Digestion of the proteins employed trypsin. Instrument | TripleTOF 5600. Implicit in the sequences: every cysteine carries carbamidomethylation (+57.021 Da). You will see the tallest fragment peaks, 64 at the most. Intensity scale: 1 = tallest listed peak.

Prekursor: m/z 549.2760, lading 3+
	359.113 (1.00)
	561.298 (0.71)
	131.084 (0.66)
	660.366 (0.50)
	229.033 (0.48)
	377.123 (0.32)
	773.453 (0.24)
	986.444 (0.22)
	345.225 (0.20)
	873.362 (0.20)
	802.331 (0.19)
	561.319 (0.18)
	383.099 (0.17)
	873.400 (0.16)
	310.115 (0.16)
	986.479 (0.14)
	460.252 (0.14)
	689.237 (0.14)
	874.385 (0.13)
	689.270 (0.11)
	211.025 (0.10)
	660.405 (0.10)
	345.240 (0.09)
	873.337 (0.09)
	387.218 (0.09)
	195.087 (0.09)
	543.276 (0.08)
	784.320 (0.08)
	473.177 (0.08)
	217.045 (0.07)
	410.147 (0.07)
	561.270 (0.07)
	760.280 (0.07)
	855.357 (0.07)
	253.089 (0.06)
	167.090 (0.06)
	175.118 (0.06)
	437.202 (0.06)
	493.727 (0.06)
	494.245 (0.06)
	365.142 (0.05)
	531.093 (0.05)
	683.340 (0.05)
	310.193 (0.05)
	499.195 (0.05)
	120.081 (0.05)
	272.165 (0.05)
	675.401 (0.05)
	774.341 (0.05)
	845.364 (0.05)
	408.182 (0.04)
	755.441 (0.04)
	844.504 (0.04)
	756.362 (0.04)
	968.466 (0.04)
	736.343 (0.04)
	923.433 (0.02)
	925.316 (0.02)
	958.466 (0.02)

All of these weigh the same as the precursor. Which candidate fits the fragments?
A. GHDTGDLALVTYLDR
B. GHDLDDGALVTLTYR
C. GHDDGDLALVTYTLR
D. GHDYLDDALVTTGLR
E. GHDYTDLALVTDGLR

The peptide is GHDYTDLALVTDGLR (E). How many b and y ions does each candidate match? 4 for A, 4 for B, 4 for C, 6 for D and 16 for E.

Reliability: 0.99
Ion assignments:
a2	167.09
y1	175.12
b2	195.09
b3	310.12
y3	345.23
y4	460.25
b4	473.18
b9^2+	493.73
b10^2+	543.28
y5	561.30
y6	660.37
b14^2+	736.34
y7-H2O	755.44
y7	773.45
a7	774.34
b7-H2O	784.32
b7	802.33
y8	844.50
b8-H2O	855.36
b8	873.36
a9	958.47
b9-H2O	968.47
b9	986.44